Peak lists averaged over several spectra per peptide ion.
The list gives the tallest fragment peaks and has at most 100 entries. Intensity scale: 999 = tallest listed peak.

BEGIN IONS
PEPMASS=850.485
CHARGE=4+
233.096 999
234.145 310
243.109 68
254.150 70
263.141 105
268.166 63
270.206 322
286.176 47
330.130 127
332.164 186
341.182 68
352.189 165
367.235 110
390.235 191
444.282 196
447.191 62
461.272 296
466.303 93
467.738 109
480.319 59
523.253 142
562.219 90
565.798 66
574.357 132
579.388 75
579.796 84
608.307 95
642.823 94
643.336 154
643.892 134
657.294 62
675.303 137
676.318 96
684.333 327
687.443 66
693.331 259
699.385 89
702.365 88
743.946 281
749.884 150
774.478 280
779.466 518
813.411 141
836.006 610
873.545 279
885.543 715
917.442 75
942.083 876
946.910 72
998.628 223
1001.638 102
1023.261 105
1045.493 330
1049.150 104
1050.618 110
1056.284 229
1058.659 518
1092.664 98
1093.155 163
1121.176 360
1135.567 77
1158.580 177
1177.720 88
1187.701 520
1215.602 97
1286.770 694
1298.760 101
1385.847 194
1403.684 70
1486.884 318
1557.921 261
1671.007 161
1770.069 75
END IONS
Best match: TMVDDLKNQLGSTIIVLATVVEGKVSLIAGVSK
Probability: 99%
Lower-ranked matches: -
Elemental formula: C150H264N38O48S; Monoisotopic mass: 3397.9106 Da; Bond coverage: 29 of 32; From protein: Alanine--tRNA ligase (alaS, P00957); Organism: Escherichia coli; Order taken from the database: T1-M2, G30-V31, S32-K33
Identified fragments: 233.10 is b2 | 234.15 is y2 | 243.11 is int(NQ) | 268.17 is int(LAT-H2O) | 286.18 is int(LAT) | 330.13 is int(VDD) | 332.16 is b3 | 390.24 is y4 | 447.19 is b4 | 461.27 is y5 | 523.25 is b9 2+ | 562.22 is b5 | 574.36 is y6 | 579.80 is b10 2+ | 608.31 is b11 2+ | 642.82 is b12-H2O 2+ | 643.89 is y13 2+ | 657.29 is b6-H2O | 675.30 is b6 | 676.32 is b6 isotope | 687.44 is y7 | 743.95 is y15 2+ | 749.88 is b14-H2O 2+ | 774.48 is y8 | 779.47 is y16 2+ | 836.01 is y17 2+ | 873.55 is y9 | 885.54 is y18 2+ | 917.44 is b8 | 942.08 is y19 2+ | 998.63 is y20 2+ | 1001.64 is y10 | 1023.26 is y30 3+ | 1045.49 is b9 | 1049.15 is y21 2+ | 1056.28 is y31 3+ | 1058.66 is y11 | 1092.66 is y22 2+ | 1093.16 is y22 2+ isotope | 1121.18 is y23 2+ | 1158.58 is b10 | 1177.72 is y24 2+ | 1187.70 is y12 | 1215.60 is b11 | 1286.77 is y13 | 1298.76 is y26 2+ | 1385.85 is y14 | 1403.68 is b13 | 1486.88 is y15 | 1557.92 is y16 | 1671.01 is y17 | 1770.07 is y18

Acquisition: The sample material stems from Escherichia coli. Fragmentation mode: HCD.